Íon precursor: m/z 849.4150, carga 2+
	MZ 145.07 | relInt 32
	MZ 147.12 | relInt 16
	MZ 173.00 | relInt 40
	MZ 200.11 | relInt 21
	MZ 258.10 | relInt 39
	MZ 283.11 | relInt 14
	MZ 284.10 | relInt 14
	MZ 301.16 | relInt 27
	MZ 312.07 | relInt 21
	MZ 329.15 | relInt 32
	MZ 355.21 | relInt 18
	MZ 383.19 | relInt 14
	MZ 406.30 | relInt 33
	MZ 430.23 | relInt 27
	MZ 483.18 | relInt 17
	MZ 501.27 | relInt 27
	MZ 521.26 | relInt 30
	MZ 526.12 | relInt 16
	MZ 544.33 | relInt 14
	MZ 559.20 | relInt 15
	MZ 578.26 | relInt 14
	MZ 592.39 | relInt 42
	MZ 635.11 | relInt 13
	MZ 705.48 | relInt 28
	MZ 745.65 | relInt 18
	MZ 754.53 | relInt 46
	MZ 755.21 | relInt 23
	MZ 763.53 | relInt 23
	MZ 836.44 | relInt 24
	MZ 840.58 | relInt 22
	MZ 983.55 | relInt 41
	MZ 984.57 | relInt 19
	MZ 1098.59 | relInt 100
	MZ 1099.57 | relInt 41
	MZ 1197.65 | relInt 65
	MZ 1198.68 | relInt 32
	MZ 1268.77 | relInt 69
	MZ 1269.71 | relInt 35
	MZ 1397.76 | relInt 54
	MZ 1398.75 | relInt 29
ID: TAQEAVDFMIADMKK
Match confidence: 0.99
Mods: none
Molecular formula: C73H120N18O24S2
Calculated mass: 1696.8164 Da
Error: -0.6 ppm
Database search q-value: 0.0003
Protein match: Extracellular solute-binding protein family 1 (Ccel_2112, B8I424)
Order taken from the database: T1-A2, M13-K14
What each peak is:
1098.59: y9
1268.77: y11
1197.65: y10
1397.76: y12
754.53: y13-H2O 2+
592.39: y5
1099.57: y9 isotope
983.55: y8
173.00: b2
1269.71: y11 isotope
406.30: y3
145.07: a2
1198.68: y10 isotope
521.26: y4
1398.75: y12 isotope
705.48: y6
501.27: b5
430.23: b4
301.16: b3
836.44: y7
763.53: y13 2+
840.58: precursor-H2O 2+
984.57: y8 isotope
483.18: b5-H2O
147.12: y1
283.11: b3-H2O
635.11: y11 2+

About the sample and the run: Conditions of this sample: organism: Ruminiclostridium cellulolyticum + Desulfovibrio vulgaris + Methanospirillum hungatei + Methanosaeta concilii; strain: H10 + Hildenborough + JF-1 + GP6; material: cells (quad-culture cell pellet); medium: modified VM medium with 10 g/L cellulose. Peptides were generated by digestion with trypsin. Instrument: LTQ Orbitrap Elite, HCD. Fragments were measured at unit resolution, so match them within 0.5 m/z.